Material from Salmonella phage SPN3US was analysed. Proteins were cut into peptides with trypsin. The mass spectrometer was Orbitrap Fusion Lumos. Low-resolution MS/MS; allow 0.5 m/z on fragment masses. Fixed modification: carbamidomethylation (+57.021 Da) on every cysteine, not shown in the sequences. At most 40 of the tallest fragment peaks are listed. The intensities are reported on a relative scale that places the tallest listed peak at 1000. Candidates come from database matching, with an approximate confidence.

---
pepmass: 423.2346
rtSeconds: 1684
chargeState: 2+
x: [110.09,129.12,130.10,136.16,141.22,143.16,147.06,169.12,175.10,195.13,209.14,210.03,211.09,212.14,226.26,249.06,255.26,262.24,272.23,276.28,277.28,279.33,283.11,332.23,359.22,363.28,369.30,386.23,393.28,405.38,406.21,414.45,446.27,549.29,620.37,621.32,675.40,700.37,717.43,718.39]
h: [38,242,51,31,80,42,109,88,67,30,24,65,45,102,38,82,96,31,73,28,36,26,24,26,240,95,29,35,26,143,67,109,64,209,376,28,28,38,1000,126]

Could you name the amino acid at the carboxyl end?
Residue: arginine (R).

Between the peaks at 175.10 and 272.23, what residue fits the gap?
Gap of 97.13 observed, consistent with residue mass 97.05 for proline (P).

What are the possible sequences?
1. KPAYNPR, probability 0.99

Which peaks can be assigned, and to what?
immonium Y	136.16
y1	175.10
b2-17	209.14
b2	226.26
y2-17	255.26
y2	272.23
y6^2+	359.22
y3-17	369.30
y3	386.23
parent-18^2+	414.45
y4	549.29
y5	620.37
y5 13C	621.32
y6-17	700.37
y6	717.43
y6 13C	718.39

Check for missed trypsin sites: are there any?
Zero.

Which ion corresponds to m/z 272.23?
The peak at m/z 272.23 belongs to y2, i.e. the last 2 residues (PR), charge 1+.